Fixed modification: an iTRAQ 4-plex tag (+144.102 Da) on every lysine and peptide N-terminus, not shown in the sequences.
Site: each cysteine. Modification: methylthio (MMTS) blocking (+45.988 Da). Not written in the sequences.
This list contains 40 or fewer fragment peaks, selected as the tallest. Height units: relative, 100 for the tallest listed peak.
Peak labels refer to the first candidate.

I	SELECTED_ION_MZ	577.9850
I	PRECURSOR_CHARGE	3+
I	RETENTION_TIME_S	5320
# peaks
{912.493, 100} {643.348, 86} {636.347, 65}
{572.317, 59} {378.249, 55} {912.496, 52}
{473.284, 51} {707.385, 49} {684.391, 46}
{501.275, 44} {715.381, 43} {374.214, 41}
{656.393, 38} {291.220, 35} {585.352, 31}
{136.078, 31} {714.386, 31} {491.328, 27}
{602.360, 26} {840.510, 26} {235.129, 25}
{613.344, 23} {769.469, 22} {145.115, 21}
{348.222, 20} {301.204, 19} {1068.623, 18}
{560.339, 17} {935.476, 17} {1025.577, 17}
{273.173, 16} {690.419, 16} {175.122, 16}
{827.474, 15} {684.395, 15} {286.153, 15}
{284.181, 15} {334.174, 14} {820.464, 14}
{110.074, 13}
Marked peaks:
mz,ion
175.122,y1
374.214,y4
473.284,y5
636.347,y6
707.385,y7
820.464,y8
935.476,y9
613.344,b5
684.391,b6
912.496,b8
1025.577,b9
286.153,y3-NH3
656.393,a6
572.317,p-NH3^3
334.174,AYV internal
136.078,immonium Y
Possible peptides:
  RPGSAALDLAYVAAGR [almost certain]
Molecular formula: C73[13C]3H126N23[15N]O22 | Mass error: -12.6 ppm | Cleavages seen: 9 of 15 | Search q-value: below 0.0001 | Precursor neutral mass: 1730.933 Da | Stretches of unproven order: R1-A5, A13-G15

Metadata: The sample was prepared from Acidithiobacillus ferrooxidans ATCC 53993. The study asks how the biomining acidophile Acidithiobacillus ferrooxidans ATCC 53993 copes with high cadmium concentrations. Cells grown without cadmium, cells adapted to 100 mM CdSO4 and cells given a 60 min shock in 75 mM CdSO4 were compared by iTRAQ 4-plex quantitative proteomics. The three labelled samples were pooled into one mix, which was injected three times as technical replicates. The sample: strain: ATCC 53993; material: cells; itraq mix: control (114), adapted to 100 mM CdSO4 (115), 60 min shock in 75 mM CdSO4 (116). Protease used: trypsin. Recorded on TripleTOF 5600.